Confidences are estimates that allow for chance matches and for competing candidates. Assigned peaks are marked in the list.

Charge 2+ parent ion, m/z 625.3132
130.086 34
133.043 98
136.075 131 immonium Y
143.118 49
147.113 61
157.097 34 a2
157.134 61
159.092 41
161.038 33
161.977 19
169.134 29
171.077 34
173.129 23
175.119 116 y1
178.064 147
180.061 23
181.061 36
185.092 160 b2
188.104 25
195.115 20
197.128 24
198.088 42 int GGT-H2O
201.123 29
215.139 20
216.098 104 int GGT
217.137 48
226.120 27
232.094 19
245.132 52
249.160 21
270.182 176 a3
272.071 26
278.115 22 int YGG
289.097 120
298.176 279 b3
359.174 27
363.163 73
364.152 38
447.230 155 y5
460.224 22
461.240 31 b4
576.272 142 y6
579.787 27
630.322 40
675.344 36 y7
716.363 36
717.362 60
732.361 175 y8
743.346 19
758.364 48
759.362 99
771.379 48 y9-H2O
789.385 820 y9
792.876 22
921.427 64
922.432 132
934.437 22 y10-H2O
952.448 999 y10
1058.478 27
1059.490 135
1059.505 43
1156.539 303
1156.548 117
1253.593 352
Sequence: (ac)-AAIYGGVEGGGTR
How sure: 0.99
Next best: none
PTMs: acetylation on the N-terminus; Elemental formula: C53H84N16O19; Precursor error: +1.6 ppm; Intensity explained: 55%; Protein: N-acetyl-D-glucosamine kinase (NAGK, Q9UJ70); Protein positions: 2-14; Taxon: Homo sapiens; Measured neutral mass: 1248.612 Da; Stretches of unproven order: A1-A2, G9-T12

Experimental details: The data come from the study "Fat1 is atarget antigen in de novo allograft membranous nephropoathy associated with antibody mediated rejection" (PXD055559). This sample is of Homo sapiens origin. Conditions of this sample: material: kidney allograft glomeruli (laser-microdissected, FFPE). Protease: trypsin. The peptides were measured on Q Exactive.